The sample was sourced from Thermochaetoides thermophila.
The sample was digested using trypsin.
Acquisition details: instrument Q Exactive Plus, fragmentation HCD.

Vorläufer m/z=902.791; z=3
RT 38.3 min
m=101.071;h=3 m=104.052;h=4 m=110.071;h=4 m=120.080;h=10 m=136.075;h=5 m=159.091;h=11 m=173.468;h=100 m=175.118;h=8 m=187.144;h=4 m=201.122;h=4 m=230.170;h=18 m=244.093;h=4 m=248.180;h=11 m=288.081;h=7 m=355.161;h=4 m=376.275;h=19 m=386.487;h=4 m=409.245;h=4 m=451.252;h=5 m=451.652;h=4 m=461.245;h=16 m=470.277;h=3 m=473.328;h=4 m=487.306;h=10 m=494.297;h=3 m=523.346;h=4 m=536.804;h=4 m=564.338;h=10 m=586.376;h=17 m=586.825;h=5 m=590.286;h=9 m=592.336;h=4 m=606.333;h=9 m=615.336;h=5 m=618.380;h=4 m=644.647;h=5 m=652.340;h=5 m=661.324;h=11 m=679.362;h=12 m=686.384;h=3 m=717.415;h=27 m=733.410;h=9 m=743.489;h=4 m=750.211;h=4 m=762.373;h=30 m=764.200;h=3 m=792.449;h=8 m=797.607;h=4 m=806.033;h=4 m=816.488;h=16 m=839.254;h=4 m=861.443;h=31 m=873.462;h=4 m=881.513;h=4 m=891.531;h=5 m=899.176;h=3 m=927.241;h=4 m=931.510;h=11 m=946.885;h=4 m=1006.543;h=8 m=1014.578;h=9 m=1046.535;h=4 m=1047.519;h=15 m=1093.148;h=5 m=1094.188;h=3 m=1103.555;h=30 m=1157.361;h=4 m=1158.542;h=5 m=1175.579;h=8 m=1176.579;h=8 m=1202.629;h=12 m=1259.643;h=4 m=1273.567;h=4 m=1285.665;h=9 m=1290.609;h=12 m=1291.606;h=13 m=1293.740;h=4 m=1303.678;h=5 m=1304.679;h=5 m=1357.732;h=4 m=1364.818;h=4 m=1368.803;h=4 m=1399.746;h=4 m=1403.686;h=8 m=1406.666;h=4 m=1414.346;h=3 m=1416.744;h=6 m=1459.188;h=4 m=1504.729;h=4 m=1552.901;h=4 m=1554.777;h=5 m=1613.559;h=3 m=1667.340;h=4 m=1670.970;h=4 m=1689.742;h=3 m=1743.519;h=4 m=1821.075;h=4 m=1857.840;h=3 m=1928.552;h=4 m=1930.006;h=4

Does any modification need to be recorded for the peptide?
Yes, a TMT 6/10/11-plex tag on the N-terminus.

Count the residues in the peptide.
A total of 23 residues.

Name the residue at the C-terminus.
That is arginine (R).

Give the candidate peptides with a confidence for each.
(+229.16)-GSLVMVDGDVTIDQWVTAEGTQR
Posterior probability: 99%

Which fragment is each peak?
861.443 y8, 1103.555 b9, 762.373 y7, 717.415 b5, 230.170 tag ion, 586.376 b4, 816.488 b6, 461.245 y4, 1047.519 y9, 1291.606 y11 13C, 1290.609 y11, 1202.629 b10, 159.091 immonium W, 931.510 b7, 661.324 y6, 487.306 b3, 1285.665 b11-18, 590.286 y5, 1176.579 y10 13C, 1175.579 y10, 175.118 y1, 1403.686 y12, 288.081 int. DGD, 1416.744 b12, 1158.542 y10-17, 1304.679 b11 13C, 1303.678 b11, 104.052 immonium M, 1273.567 y11-17, 1504.729 y13, 101.071 immonium Q